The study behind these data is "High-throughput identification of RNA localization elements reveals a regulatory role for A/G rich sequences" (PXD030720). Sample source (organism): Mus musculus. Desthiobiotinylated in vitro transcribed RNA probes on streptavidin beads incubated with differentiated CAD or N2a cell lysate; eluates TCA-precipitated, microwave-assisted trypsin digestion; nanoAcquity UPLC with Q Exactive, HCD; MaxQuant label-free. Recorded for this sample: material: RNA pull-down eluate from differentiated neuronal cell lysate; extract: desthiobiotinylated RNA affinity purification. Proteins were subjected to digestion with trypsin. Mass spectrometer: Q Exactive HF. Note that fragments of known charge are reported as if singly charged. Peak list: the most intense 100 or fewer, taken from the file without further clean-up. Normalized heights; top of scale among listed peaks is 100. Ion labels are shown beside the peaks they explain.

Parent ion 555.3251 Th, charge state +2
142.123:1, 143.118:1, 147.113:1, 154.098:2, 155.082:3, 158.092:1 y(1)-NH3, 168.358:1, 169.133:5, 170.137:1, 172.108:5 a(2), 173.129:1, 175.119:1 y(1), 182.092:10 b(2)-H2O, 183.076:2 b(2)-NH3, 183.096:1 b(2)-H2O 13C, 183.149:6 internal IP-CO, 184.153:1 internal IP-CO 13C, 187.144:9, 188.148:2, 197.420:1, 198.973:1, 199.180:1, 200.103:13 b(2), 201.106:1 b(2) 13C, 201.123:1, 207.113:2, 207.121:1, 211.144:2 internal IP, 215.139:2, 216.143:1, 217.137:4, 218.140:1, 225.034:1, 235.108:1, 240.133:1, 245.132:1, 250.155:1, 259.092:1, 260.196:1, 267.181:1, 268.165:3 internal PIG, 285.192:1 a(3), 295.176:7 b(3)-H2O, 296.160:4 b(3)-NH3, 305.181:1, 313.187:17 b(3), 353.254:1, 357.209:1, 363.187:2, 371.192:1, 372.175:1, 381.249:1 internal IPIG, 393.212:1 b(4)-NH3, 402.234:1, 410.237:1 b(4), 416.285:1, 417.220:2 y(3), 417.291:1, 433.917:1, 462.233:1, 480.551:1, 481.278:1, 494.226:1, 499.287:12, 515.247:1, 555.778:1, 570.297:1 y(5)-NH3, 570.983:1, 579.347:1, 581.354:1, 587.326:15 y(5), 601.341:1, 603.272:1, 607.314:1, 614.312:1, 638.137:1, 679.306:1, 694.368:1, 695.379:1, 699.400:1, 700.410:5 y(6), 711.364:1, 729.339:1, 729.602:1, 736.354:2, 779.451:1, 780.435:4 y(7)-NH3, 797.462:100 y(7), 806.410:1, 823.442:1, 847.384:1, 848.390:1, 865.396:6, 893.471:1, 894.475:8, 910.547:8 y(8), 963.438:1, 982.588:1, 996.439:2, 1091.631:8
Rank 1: QAIPIGLQNR
Probability correct: 0.99
Molecular formula: C48H84N16O14; Monoisotopic mass: 1108.6353 Da; Precursor error: +0.3 ppm; Explained intensity: 68%; Cleavages seen: 6 of 9; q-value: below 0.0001; Precursor neutral mass: 1108.636 Da